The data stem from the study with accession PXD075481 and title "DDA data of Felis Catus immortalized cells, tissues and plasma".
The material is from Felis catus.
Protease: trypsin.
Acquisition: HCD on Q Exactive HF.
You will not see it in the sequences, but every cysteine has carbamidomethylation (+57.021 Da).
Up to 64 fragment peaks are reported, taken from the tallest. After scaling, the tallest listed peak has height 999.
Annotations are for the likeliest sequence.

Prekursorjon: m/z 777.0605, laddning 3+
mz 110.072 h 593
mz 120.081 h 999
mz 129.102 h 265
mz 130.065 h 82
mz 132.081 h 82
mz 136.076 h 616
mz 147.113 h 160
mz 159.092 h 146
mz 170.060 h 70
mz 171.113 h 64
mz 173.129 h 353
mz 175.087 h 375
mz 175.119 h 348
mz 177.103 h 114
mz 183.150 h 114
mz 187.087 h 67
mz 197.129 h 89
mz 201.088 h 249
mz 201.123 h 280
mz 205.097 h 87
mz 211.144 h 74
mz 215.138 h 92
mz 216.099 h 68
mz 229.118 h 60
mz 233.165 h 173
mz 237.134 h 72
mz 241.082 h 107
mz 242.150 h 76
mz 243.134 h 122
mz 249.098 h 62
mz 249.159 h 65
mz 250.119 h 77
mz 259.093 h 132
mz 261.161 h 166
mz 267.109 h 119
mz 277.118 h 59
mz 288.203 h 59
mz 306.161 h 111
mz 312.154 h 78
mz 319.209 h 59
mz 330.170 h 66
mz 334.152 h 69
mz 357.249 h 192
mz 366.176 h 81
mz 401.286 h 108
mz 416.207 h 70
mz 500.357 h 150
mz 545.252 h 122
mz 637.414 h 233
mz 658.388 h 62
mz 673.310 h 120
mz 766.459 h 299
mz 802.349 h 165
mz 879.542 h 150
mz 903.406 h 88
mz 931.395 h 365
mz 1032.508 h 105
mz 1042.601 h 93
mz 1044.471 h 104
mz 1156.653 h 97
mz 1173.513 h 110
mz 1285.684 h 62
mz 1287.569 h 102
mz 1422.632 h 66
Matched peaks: y1+ = 175.119, y2+ = 288.203, y3+ = 401.286, y4+ = 500.357, y5+ = 637.414, y5++ = 319.209, y6+ = 766.459, y7+ = 879.542, y8+ = 1042.601, y9+ = 1156.653, y10+ = 1285.684, b3+ = 416.207, b4+ = 545.252, b5+ = 673.310, b6+ = 802.349, b7+ = 931.395, b8+ = 1044.471, b9+ = 1173.513, b10+ = 1287.569, internal EHV = 366.176, H immonium = 110.072, Y immonium = 136.076
Candidate sequences:
1. RMQEQEELENYIEHVLLR (almost certain)
Modified residues: none | Calculated mass: 2328.1532 Da | Matched intensity: 41% | Species: Felis catus | Order not shown by the fragments: R1-Q3